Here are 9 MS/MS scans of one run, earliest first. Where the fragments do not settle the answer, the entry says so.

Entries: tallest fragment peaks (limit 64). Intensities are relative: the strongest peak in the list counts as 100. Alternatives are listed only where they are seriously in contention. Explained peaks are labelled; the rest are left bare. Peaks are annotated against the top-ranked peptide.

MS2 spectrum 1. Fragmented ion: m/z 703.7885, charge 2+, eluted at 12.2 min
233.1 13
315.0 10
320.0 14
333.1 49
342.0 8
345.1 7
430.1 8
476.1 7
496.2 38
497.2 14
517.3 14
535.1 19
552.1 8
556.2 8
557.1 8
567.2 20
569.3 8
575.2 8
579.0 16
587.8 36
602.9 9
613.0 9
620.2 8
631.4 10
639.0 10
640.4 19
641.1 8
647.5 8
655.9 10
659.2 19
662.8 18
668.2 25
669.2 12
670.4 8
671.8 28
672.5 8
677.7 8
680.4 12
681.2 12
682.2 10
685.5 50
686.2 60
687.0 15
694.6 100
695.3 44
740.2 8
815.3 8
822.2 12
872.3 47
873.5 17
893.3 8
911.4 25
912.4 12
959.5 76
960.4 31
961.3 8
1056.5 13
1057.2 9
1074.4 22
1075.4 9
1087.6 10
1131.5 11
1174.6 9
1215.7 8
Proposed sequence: unassigned
Neutral mass: 1405.562 Da

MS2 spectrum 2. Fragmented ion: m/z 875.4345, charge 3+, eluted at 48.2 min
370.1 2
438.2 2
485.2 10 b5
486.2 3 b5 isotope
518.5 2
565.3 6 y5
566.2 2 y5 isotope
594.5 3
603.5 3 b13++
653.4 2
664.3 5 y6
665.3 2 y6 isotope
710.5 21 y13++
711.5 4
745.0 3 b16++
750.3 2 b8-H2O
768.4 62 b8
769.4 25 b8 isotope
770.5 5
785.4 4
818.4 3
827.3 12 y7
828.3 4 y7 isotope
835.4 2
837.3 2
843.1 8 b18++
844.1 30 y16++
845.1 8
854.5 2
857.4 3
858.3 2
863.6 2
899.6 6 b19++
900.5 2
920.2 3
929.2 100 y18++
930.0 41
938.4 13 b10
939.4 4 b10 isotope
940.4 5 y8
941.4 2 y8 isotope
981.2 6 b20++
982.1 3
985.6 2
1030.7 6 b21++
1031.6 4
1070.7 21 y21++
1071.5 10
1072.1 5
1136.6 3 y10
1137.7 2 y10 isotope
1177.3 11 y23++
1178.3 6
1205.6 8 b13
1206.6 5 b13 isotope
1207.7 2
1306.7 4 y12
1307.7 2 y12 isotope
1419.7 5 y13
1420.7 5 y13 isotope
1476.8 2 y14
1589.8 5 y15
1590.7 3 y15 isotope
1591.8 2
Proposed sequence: DGVGRP(+15.99)GLP(+15.99)GPP(+15.99)GP(+15.99)P(+15.99)GPVIYVSSEDK (favoured)
Neutral mass: 2623.282 Da

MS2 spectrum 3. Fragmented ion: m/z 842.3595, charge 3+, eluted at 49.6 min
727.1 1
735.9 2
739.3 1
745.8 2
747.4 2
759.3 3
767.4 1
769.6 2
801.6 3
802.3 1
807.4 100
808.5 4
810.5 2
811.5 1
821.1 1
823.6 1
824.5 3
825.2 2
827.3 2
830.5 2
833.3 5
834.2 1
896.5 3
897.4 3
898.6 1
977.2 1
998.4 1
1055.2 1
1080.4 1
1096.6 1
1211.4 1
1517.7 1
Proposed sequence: no reliable match
Neutral mass: 2524.057 Da

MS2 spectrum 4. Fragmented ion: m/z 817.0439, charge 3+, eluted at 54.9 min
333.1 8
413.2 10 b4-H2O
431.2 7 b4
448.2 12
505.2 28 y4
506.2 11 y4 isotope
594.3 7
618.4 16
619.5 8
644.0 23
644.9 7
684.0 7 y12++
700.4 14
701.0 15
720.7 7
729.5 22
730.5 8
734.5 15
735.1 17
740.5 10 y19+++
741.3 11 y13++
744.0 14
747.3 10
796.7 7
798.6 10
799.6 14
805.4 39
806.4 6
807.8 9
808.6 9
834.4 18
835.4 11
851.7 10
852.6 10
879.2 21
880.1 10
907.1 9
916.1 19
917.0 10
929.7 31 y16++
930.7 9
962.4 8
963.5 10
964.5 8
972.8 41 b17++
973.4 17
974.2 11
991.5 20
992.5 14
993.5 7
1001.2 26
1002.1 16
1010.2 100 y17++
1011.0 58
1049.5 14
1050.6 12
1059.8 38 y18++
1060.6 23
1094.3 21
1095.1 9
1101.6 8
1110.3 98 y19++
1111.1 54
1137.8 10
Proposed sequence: TETVC(+57.02)TFQ(+0.98)DGALVQHQQWDGK (favoured); or TETVC(+57.02)TFQDGALVQ(+0.98)HQQWDGK (outside chance)
The fragments leave the site open.
Neutral mass: 2448.110 Da

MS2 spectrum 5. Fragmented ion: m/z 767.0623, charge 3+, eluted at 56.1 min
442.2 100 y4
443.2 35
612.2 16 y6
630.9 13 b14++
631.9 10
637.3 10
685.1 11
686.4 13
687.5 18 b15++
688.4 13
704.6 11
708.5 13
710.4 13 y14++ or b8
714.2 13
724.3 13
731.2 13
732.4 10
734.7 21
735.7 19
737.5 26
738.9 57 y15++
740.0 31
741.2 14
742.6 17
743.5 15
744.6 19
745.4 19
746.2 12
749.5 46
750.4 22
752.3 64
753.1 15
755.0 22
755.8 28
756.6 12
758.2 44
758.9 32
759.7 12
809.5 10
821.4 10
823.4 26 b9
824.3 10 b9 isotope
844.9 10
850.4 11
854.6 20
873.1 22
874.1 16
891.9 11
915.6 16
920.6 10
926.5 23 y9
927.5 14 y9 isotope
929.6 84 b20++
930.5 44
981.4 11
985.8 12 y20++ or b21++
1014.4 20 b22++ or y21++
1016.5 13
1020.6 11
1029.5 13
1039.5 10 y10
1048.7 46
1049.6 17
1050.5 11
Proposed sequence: GSQGP(+15.99)P(+15.99)GPIGPP(+15.99)GLIGEQGIP(+15.99)GPR (outside chance); or GSQGPP(+15.99)GP(+15.99)IGPP(+15.99)GLIGEQGIP(+15.99)GPR (outside chance)
The fragments leave the site open.
Neutral mass: 2298.165 Da

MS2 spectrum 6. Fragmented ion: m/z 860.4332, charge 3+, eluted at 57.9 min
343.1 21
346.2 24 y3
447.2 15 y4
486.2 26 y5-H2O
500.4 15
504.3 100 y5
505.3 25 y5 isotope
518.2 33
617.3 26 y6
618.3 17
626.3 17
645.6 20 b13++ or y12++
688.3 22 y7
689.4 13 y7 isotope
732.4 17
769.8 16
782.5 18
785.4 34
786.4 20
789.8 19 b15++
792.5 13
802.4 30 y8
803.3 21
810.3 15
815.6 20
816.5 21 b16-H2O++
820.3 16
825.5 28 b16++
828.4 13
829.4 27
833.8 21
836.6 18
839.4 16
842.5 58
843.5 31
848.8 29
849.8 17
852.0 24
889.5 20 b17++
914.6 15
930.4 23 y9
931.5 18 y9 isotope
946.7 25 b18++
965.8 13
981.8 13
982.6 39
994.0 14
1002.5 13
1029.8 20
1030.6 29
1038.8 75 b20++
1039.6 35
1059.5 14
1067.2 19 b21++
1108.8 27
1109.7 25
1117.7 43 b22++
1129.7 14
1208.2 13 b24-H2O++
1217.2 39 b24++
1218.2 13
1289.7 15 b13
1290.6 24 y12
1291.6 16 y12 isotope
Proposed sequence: IASVKPSDAGTYVC(+57.02)Q(+0.98)AQNALGTAQK (outside chance); or IASVKPSDAGTYVC(+57.02)QAQ(+0.98)NALGTAQK (outside chance); or IASVKPSDAGTYVC(+57.02)QAQN(+0.98)ALGTAQK (outside chance)
The fragments leave the site open.
Neutral mass: 2578.278 Da

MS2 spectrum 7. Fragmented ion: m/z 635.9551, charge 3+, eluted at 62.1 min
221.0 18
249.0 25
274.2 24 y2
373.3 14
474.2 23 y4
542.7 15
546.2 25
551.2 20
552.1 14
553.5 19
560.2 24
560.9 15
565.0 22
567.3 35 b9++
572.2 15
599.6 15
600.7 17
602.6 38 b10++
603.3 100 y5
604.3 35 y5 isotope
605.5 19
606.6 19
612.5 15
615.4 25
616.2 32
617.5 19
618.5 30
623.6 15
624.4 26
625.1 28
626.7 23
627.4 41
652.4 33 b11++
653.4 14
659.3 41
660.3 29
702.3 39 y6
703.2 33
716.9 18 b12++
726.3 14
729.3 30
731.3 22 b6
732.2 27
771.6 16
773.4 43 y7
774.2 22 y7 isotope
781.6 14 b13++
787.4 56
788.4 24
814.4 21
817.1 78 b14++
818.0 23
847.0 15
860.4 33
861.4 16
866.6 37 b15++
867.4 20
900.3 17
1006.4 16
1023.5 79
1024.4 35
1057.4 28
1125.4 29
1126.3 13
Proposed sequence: HSM(+15.99)N(+0.98)PFC(+57.02)EIAVEEAVR (favoured); or HSMN(+0.98)P(+15.99)FC(+57.02)EIAVEEAVR (outside chance)
The fragments leave the site open.
Neutral mass: 1904.843 Da

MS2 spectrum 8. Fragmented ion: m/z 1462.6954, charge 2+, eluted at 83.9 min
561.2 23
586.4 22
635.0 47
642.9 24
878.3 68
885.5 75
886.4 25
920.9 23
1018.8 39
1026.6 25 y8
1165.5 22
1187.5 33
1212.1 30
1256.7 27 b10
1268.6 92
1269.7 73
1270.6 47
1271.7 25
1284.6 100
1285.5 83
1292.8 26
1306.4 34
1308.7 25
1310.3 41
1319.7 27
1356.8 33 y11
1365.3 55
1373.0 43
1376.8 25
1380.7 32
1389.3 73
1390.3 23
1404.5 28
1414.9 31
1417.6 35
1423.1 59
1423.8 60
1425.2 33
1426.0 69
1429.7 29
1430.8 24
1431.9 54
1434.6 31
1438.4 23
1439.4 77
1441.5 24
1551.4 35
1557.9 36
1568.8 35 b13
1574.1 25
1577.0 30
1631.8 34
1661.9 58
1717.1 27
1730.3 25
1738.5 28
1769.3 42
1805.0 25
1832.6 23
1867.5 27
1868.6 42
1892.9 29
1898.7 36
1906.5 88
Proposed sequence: WQEAN(+0.98)QKIQELQASQDERAEHEQK (outside chance); or WQEANQ(+0.98)KIQELQASQDERAEHEQK (outside chance); or WQ(+0.98)EANQKIQELQASQDERAEHEQK (outside chance); or WQEANQKIQ(+0.98)ELQASQDERAEHEQK (outside chance)
The fragments leave the site open.
Neutral mass: 2923.376 Da

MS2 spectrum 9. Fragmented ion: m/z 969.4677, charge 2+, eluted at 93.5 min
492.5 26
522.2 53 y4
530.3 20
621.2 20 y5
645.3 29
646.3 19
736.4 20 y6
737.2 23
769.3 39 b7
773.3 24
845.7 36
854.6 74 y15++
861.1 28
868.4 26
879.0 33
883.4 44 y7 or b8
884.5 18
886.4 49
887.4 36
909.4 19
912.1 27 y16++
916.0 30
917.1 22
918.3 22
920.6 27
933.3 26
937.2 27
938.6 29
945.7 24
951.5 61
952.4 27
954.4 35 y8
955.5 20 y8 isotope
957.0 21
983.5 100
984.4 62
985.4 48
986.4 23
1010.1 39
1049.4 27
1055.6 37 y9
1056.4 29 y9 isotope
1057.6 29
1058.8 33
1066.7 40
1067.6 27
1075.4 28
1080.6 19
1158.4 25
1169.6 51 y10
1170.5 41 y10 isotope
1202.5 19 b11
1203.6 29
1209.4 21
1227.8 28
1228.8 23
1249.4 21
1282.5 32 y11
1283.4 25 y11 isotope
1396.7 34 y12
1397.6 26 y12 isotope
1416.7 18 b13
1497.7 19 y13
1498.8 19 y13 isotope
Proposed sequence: DDPLTNLNTAFDVAERF (secure)
Monoisotopic mass: 1936.9167 Da | Explained intensity: 34% | Species: Mus musculus | Neutral mass: 1936.921 Da | Stretches of unproven order: P3-L4, A10-F11, A14-F17

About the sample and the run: This one is from Mus musculus. The study tests whether silencing sortilin with an antisense oligonucleotide reduces atherosclerosis and vascular calcification, and whether the effect depends on sex. Male and female Ldlr-deficient mice on a high-fat diet received a control antisense oligonucleotide or the sortilin one for 15 weeks (n=5 per group). Aortic arches were analysed by label-free proteomics. Sample details: material: aortic arch; genotype: Ldlr knockout; medium: high-fat diet; time: 15 weeks of treatment; treatment: control antisense oligonucleotide (ASO-CT). Proteins were cut into peptides with trypsin. Fragmentation: CID; instrument: Orbitrap Fusion Lumos. Low-resolution MS/MS; allow 0.5 m/z on fragment masses.